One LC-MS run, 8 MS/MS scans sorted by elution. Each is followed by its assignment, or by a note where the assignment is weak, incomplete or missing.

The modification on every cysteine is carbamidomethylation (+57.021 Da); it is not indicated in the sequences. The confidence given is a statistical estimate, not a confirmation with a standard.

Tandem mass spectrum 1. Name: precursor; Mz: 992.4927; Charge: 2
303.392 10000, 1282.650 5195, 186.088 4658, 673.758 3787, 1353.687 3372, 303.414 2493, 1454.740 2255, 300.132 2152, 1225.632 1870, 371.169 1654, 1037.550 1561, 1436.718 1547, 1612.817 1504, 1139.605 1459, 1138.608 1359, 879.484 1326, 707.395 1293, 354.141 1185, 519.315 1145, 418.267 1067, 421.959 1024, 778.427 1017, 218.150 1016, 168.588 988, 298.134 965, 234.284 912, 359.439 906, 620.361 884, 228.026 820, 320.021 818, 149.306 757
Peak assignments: b2 186.088, y2 218.150, b3 300.132, b4-NH3 354.141, b4 371.169, y4 418.267, y5 519.315, y6 620.361, y7 707.395, y8 778.427, y9 879.484, y11 1037.550, y12 1138.608, y12 iso1 1139.605, y13 1225.632, y14 1282.650, y15 1353.687, y16-H2O 1436.718, y16 1454.740, y18 1612.817
ID: GQNASATAGSTSATASTTSLAK selected as M+1 - 99%
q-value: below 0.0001; Precursor neutral mass: 1982.971 Da (M+1 peak)

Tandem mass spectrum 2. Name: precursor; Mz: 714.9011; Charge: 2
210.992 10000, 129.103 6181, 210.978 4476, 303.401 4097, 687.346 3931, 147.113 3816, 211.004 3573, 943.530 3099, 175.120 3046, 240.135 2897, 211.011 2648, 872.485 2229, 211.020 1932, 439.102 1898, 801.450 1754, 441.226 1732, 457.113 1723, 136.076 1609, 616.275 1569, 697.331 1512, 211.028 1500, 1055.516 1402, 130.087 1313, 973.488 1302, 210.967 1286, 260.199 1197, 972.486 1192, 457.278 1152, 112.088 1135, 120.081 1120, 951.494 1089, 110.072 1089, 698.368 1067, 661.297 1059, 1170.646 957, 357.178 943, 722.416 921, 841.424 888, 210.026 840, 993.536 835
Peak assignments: y1-H2O 129.103, y1-NH3 130.087, y1 147.113, b2-H2O 240.135, y2 260.199, internal ENI 357.178, y7 801.450, y8 872.485, y9 943.530, b10 1055.516, y11 1170.646
ID: KENIAAGQNELLK selected as M+1 - 99%
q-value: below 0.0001; Precursor neutral mass: 1427.788 Da (M+1 peak)

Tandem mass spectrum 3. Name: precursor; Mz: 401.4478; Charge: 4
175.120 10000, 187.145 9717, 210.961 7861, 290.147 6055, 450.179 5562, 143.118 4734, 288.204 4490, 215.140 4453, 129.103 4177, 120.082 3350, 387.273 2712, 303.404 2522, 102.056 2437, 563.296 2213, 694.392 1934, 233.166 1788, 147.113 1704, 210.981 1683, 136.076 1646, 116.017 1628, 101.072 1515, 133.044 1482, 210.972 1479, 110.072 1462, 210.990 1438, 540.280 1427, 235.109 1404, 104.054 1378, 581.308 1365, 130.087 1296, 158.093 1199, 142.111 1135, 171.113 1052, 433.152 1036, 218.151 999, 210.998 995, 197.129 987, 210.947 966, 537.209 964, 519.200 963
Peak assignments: imm(E) 102.056, imm(H) 110.072, imm(C(cam)) 133.044, y1-NH3 158.093, y1 175.120, y2 290.147, y3-NH3 433.152, y3 450.179, y4-H2O 519.200, y4 537.209, b5-H2O 563.296, b5 581.308, b6 694.392
ID: DSIKHILEESCDR selected as M+1 - 99%
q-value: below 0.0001; Precursor neutral mass: 1601.762 Da (M+1 peak)

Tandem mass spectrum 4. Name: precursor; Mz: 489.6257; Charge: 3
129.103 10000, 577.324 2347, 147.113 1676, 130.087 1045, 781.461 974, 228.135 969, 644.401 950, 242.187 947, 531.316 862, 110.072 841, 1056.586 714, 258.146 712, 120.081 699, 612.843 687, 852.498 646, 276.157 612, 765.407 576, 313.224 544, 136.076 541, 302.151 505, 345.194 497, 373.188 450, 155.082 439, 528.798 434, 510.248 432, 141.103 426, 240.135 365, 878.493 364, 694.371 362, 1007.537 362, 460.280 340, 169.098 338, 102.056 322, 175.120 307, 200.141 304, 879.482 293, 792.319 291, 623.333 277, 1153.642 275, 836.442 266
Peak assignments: imm(E) 102.056, imm(H) 110.072, imm(F) 120.081, y1-H2O 129.103, y1-NH3 130.087, internal AP-CO 141.103, y1 147.113, internal PG 155.082, internal AP 169.098, internal KA 200.141, b2 242.187, y2-H2O 258.146, y2 276.157, internal PGF 302.151, b3 313.224, internal APGF 373.188, y4 460.280, internal PGFAH 510.248, y10(2+) 528.798, y5 531.316, y11(2+) 577.324, y12(2+) 612.843, internal PGFAHL 623.333, y6 644.401, y7 781.461, y8 852.498, y10 1056.586, y11 1153.642
ID: IKAPGFAHLAALEK selected as M+1 - 99%
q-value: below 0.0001; Precursor neutral mass: 1465.855 Da (M+1 peak)

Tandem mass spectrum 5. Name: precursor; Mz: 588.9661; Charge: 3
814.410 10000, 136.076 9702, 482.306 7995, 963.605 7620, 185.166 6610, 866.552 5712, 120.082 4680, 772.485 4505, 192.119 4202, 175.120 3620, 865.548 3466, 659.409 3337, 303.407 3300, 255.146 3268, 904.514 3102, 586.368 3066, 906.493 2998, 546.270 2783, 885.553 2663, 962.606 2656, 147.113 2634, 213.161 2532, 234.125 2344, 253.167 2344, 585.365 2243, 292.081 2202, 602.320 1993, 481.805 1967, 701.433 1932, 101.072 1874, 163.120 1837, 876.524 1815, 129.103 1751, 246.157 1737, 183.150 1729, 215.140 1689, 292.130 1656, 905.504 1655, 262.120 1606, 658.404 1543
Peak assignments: imm(Q) 101.072, imm(F) 120.082, imm(Y) 136.076, y1 175.120, a2 234.125, y2 246.157, b2 262.120, b5 546.270, y7 814.410
ID: NFVNAIYQPDNLEAR selected as M+1 - 90%
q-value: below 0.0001; Precursor neutral mass: 1763.876 Da (M+1 peak)

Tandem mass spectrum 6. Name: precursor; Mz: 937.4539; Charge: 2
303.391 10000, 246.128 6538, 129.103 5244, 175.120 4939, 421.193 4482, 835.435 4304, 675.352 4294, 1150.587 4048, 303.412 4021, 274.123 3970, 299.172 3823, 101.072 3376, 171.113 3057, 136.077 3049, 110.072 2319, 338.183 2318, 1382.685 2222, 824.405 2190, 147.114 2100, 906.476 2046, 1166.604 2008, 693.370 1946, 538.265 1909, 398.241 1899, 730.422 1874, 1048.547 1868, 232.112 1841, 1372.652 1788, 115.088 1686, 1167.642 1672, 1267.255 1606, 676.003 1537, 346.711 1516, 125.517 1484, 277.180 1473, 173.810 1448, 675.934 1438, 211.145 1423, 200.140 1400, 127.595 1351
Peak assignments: y1-H2O 129.103, imm(Y) 136.077, y1 147.114, a2 246.128, b2 274.123, b3 421.193, y4 538.265, y7 835.435, y8 906.476, y10 1150.587
ID: CIFASGSPFAPVTYNNK selected as M+1 - 90%
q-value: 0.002; Precursor neutral mass: 1872.893 Da (M+1 peak)

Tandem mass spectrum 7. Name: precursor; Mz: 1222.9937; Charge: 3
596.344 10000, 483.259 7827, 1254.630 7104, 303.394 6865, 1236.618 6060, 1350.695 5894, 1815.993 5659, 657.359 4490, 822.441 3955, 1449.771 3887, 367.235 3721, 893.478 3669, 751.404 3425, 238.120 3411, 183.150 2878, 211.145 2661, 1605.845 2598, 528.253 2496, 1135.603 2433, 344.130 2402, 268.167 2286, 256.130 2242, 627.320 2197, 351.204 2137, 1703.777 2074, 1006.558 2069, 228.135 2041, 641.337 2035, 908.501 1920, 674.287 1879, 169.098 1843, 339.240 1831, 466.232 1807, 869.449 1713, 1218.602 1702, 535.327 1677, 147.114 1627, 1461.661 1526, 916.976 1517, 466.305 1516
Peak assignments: y1 147.114, internal PA 169.098, internal IP-CO 183.150, internal IP 211.145, internal IN 228.135, internal PAS-H2O 238.120, internal PAS 256.130, y4(2+) 268.167, internal PLGV 367.235, internal PLGVV 466.305, internal PASIN 483.259, y4 535.327, internal PASINI 596.344, y6 751.404, y7 822.441, y8 893.478, y17(2+) 908.501, b17-NH3(2+) 916.976, y9 1006.558, y10 1135.603, b11-H2O 1236.618, b11 1254.630, y12 1350.695, y13 1449.771, y15 1605.845, y17 1815.993
ID: EPEELKETGQIPASINIPLGVVSQELAASEQLFK selected as M+2 - 85%
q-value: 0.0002; Precursor neutral mass: 3665.959 Da (M+2 peak)

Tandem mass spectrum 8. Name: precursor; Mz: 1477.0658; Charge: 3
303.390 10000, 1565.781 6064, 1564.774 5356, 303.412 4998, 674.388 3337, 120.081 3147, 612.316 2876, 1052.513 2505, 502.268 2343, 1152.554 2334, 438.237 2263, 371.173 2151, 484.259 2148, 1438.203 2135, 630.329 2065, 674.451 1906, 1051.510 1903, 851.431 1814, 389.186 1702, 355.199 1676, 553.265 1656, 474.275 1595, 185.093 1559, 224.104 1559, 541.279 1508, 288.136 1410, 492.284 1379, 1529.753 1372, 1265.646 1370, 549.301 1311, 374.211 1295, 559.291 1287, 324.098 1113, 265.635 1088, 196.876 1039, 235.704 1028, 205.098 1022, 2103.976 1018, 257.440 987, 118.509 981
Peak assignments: imm(F) 120.081, b2 205.098, b3-H2O 288.136, b4-H2O 389.186, y3 438.237, b5-H2O 502.268, y4 553.265, b6-H2O 559.291, b7-H2O 630.329, y7 851.431, y9 1051.510, y9 iso1 1052.513, y10 1152.554, y11 1265.646, y14 1564.774, y14 iso1 1565.781
ID: FGTTLGASYNLEDALWAGLTDTYCKLPMALTAENLADQYK selected as M+3 - 55%
Precursor neutral mass: 4428.176 Da (M+3 peak)

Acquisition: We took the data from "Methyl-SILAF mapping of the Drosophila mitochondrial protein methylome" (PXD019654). Taxonomy: Drosophila melanogaster. Enzyme used for proteolysis: trypsin. Peptides were fragmented with HCD.